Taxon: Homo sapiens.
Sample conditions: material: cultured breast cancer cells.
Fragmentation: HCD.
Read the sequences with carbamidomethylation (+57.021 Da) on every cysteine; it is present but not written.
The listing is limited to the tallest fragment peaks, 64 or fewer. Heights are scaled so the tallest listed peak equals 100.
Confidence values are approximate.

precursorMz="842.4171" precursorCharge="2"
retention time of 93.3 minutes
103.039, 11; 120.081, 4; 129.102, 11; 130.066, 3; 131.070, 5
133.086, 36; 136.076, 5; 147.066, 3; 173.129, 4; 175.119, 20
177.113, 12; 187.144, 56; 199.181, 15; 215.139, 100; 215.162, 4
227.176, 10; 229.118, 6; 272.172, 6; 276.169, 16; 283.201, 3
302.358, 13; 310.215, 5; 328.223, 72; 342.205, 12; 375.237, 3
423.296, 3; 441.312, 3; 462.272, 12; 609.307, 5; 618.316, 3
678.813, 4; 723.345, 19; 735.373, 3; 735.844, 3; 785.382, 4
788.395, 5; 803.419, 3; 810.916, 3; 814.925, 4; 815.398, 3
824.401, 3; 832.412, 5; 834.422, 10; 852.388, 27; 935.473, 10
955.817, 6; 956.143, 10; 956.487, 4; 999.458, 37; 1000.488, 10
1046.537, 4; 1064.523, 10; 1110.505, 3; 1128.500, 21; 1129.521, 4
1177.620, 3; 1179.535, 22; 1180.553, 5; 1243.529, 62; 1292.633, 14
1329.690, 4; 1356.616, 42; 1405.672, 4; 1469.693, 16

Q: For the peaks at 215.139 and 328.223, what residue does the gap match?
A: The observed gap, 113.084, agrees with the residue mass of leucine or isoleucine (L/I), 113.084.

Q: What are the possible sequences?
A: TLLLDEFENM(+15.99)SVTR - 99%

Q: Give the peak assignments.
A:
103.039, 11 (?); 120.081, 4 (immonium F); 129.102, 11 (?); 130.066, 3 (?); 131.070, 5 (?)
133.086, 36 (?); 136.076, 5 (?); 147.066, 3 (?); 173.129, 4 (?); 175.119, 20 (y1)
177.113, 12 (?); 187.144, 56 (a2); 199.181, 15 (LL-CO internal); 215.139, 100 (b2); 215.162, 4 (?)
227.176, 10 (LL internal); 229.118, 6 (LD internal); 272.172, 6 (?); 276.169, 16 (y2); 283.201, 3 (?)
302.358, 13 (?); 310.215, 5 (b3-H2O); 328.223, 72 (b3); 342.205, 12 (LLD internal); 375.237, 3 (y3)
423.296, 3 (b4-H2O); 441.312, 3 (b4); 462.272, 12 (y4); 609.307, 5 (y5); 618.316, 3 (?)
678.813, 4 (y11++); 723.345, 19 (y6); 735.373, 3 (?); 735.844, 3 (?); 785.382, 4 (?)
788.395, 5 (y7-CH4SO); 803.419, 3 (?); 810.916, 3 (?); 814.925, 4 (?); 815.398, 3 (?)
824.401, 3 (?); 832.412, 5 (?); 834.422, 10 (?); 852.388, 27 (y7); 935.473, 10 (?)
955.817, 6 (?); 956.143, 10 (?); 956.487, 4 (?); 999.458, 37 (y8); 1000.488, 10 (?)
1046.537, 4 (?); 1064.523, 10 (?); 1110.505, 3 (y9-H2O); 1128.500, 21 (y9); 1129.521, 4 (?)
1177.620, 3 (?); 1179.535, 22 (y10-CH4SO); 1180.553, 5 (?); 1243.529, 62 (y10); 1292.633, 14 (?)
1329.690, 4 (?); 1356.616, 42 (y11); 1405.672, 4 (?); 1469.693, 16 (y12)

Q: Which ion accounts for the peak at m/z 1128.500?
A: m/z 1128.500, ion y9, the last 9 residues (EFENMSVTR), charge 1+.

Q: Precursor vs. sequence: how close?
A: Theoretical m/z = 842.4165, thus error = +0.7 ppm.